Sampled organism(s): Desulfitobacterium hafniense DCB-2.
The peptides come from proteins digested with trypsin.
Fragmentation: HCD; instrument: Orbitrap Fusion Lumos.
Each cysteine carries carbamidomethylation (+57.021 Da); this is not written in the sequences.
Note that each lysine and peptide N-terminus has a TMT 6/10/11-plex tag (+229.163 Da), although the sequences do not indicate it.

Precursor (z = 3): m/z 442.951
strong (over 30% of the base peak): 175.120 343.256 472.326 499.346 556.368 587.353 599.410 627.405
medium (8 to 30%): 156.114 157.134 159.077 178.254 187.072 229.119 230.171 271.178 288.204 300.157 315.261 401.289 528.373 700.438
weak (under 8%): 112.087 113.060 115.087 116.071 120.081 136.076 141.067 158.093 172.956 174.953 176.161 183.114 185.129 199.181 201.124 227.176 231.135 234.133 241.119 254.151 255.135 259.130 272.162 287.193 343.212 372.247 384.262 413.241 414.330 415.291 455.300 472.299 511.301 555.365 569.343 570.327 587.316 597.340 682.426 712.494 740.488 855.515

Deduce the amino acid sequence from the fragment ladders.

With m/z 442.951 and charge 3+, the precursor has a neutral mass of 1325.831 Da.

y series, C-terminal residue first, counted from water plus a proton (19.018):
y1 175.120: +156.102 = R
y2 288.204: +113.084 = L/I
y3 401.289: +113.085 = L/I
y4 472.326: +71.037 = A
y5 587.353: +115.027 = D
y6 700.438: +113.085 = L/I
From the final y ion to the full peptide (MH+): 626.40 = an open gap

b ladder from the N-terminus, baseline proton = 1.007:
b1 343.256: +342.249 = L/I with the terminal +229.16
b ion 499.346: +156.090 = possibly R, or G + V (order not shown)
b ion 556.368: +57.022 = G
b ion 627.405: +71.037 = A
b ion 740.488: +113.083 = L/I
b ion 855.515: +115.027 = D

What the steps support is L<156.090>GALDALLR; they leave the rest open. Any L could be I.

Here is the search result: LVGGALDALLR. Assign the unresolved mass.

156.090 Da is VG, whose residues add up to 156.090.
Its calculated mass is 1325.823 Da, and the precursor gives 1325.831.

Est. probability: 99%
Peak annotations: 175.12 y1; 288.20 y2; 401.29 y3; 472.33 y4; 587.35 y5; 700.44 y6; 343.26 b1; 499.35 b3; 556.37 b4; 627.41 b5; 740.49 b6; 855.52 b7; 158.09 y1-NH3; 271.18 y2-NH3; 384.26 y3-NH3; 455.30 y4-NH3; 569.34 y5-H2O; 570.33 y5-NH3; 682.43 y6-H2O; 315.26 a1; 414.33 a2; 528.37 a4; 599.41 a5; 712.49 a6; 157.13 int AL-CO; 159.08 int DA-CO; 185.13 int AL; 187.07 int DA; 199.18 int LL-CO; 201.12 int LD-CO; 227.18 int LL; 229.12 int LD; 300.16 int ALD; 413.24 int LDAL; 112.09 imm. R-NH3; 230.17 whole tag